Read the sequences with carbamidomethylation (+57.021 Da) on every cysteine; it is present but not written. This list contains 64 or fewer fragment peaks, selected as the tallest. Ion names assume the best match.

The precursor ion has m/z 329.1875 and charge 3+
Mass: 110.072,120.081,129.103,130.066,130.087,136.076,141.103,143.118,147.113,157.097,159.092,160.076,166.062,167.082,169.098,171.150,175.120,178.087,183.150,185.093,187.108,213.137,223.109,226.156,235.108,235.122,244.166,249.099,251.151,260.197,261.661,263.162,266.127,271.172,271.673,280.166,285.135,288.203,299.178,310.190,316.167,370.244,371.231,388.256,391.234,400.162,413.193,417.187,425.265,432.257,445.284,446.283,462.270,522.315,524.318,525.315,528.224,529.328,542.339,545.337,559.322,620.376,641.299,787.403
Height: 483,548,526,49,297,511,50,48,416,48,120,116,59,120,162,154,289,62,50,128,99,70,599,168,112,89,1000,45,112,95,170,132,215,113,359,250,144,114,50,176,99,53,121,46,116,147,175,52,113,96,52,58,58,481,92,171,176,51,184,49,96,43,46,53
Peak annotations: y(1) +K 147.113, y(2) +I 260.197, y(3) +Q 388.256, y(4) +H 525.315, y(4)++ 263.162, y(6) +DF 787.403, y(1)-H2O 129.103, y(1)-NH3 130.087, y(3)-H2O 370.244, y(3)-NH3 371.231, a(2) 171.150, internal-DFH 400.162, internal-FHQ 413.193, internal-DFHQ 528.224, imm H 110.072, imm F 120.081
ID: VVDFHQIK
Probability correct: 99%
Chemical formula: C46H72N12O12; Theoretical neutral mass: 984.5393 Da; Error: +1.4 ppm; Backbone bonds with an ion: 5 of 7; From protein: Purine transporter (NCU01882, V5IRE8); Location: 307-314

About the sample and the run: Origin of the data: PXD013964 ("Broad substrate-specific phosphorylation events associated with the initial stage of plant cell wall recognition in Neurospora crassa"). The sample was sourced from Neurospora crassa. Experimental condition: strain: FGSC 2489; genotype: wild type; medium: Vogel's salts, pre-grown on 2% sucrose; treatment: cellobiose; dose: 0.5%; time: 2 minute. Enzymatic digestion was performed using trypsin. Analysis was carried out on Q Exactive.